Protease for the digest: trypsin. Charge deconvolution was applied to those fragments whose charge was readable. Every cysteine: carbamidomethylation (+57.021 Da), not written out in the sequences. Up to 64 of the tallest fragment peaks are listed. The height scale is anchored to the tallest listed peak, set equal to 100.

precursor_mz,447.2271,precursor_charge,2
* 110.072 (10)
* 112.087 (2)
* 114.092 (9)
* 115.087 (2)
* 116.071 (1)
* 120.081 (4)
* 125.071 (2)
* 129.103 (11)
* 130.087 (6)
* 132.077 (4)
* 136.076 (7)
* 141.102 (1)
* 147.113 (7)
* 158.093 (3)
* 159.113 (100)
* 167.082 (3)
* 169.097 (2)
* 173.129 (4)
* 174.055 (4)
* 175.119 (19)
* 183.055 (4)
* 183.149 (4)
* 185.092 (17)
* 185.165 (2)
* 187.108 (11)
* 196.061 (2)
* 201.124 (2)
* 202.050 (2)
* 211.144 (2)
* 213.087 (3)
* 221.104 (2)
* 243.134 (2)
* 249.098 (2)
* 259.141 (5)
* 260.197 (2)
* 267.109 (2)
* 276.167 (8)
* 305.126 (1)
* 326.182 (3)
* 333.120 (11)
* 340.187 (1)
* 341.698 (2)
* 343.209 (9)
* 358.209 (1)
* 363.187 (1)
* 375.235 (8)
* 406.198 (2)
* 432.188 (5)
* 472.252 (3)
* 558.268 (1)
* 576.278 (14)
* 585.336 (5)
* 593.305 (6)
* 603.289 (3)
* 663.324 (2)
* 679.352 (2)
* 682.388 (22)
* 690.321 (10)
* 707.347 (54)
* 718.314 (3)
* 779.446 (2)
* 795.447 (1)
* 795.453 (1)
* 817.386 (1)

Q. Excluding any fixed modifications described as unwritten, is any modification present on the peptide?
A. Yes, specifically dioxidation on W4.

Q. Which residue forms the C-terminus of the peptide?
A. Arginine [R].

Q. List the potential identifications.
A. SVNW(diox)VTR
Estimated confidence: strong

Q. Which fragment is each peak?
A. {"a2": 159.113, "y5": 707.347, "y1": 175.119, "y4-NH3": 576.278, "internal NW(diox)": 333.120, "b2": 187.108, "y5-NH3": 690.321, "y3": 375.235, "y2": 276.167, "y4": 593.305, "y2-NH3": 259.141, "internal VNW(diox)": 432.188, "internal VT-CO": 173.129, "y1-NH3": 158.093, "internal VT": 201.124, "b2-H2O": 169.097, "Imm-R-NH3": 112.087, "y3-NH3": 358.209, "internal NW(diox)-CO": 305.126}

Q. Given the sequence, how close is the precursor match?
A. Theoretical m/z 447.2274; mass error -0.7 ppm.

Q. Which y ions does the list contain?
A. y1, y2, y3, y4 and y5.